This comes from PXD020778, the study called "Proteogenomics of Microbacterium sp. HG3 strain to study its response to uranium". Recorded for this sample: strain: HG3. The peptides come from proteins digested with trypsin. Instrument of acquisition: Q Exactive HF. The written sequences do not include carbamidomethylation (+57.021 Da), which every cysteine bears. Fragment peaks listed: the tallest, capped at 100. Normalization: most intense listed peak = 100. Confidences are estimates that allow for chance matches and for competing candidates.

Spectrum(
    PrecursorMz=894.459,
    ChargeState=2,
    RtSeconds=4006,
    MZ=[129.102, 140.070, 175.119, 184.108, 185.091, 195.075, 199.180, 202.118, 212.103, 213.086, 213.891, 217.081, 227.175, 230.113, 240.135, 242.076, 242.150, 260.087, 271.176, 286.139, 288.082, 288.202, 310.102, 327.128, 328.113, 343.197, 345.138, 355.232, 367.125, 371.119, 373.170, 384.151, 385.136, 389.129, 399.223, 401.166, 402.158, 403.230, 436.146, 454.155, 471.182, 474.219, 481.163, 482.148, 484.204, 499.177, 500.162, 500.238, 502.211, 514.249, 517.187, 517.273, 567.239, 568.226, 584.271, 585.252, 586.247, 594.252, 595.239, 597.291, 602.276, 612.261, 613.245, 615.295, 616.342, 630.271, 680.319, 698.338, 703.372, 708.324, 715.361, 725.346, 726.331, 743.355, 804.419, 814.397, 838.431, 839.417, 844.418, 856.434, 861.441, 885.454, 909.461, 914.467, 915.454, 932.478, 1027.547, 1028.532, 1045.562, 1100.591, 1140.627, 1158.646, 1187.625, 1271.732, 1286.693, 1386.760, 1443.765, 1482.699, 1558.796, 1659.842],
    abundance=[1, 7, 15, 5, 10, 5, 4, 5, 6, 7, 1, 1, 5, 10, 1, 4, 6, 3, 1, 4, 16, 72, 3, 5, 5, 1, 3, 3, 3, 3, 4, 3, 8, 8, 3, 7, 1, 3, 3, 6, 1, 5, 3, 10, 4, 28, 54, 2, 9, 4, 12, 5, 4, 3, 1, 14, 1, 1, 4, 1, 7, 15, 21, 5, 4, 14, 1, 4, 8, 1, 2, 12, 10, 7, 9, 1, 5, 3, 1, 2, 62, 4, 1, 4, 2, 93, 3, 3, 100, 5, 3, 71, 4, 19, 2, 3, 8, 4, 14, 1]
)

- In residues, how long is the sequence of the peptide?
  It contains 17 residues.

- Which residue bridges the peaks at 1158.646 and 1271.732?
  The gap equals 113.086 and corresponds to leucine or isoleucine (L/I), which has a residue mass of 113.084.

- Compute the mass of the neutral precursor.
  1786.903 Da, from (m/z − 1.00728) × 2.

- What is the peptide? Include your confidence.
  QTDGDIIIAGTSVNDIR
Confidence in the match: secure
Runners-up: none close

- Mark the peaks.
  - y1, 175.119
- y2, 288.202
- y3, 403.230
- y4, 517.273
- y5, 616.342
- y6, 703.372
- y7, 804.419
- y8, 861.441
- y9, 932.478
- y10, 1045.562
- y11, 1158.646
- y12, 1271.732
- y13, 1386.760
- y14, 1443.765
- y15, 1558.796
- y16, 1659.842
- b2, 230.113
- b3, 345.138
- b4, 402.158
- b5, 517.187
- b6, 630.271
- b7, 743.355
- b8, 856.434
- y2-NH3, 271.176
- y8-NH3, 844.418
- y9-H2O, 914.467
- y9-NH3, 915.454
- y10-H2O, 1027.547
- y10-NH3, 1028.532
- y11-H2O, 1140.627
- b2-H2O, 212.103
- b2-NH3, 213.086
- b3-H2O, 327.128
- b3-NH3, 328.113
- b4-H2O, 384.151
- b4-NH3, 385.136
- b5-H2O, 499.177
- b5-NH3, 500.162
- b6-H2O, 612.261
- b6-NH3, 613.245
- b7-H2O, 725.346
- b7-NH3, 726.331
- b8-H2O, 838.431
- b8-NH3, 839.417
- b9-H2O, 909.461
- b15-H2O, 1482.699
- a2, 202.118
- a6, 602.276
- a7, 715.361
- precursor-H2O 2+, 885.454
- II-CO internal, 199.180
- TD internal, 217.081
- II internal, 227.175
- IAG internal, 242.150
- GDI internal, 286.139
- DGD internal, 288.082
- IAGT internal, 343.197
- IIAG internal, 355.232
- TDGD internal, 389.129
- GDII internal, 399.223
- DGDI internal, 401.166

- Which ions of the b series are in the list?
  b2, b3, b4, b5, b6, b7 and b8.

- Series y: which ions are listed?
  y1, y2, y3, y4, y5, y6, y7, y8, y9, y10, y11, y12, y13, y14, y15 and y16.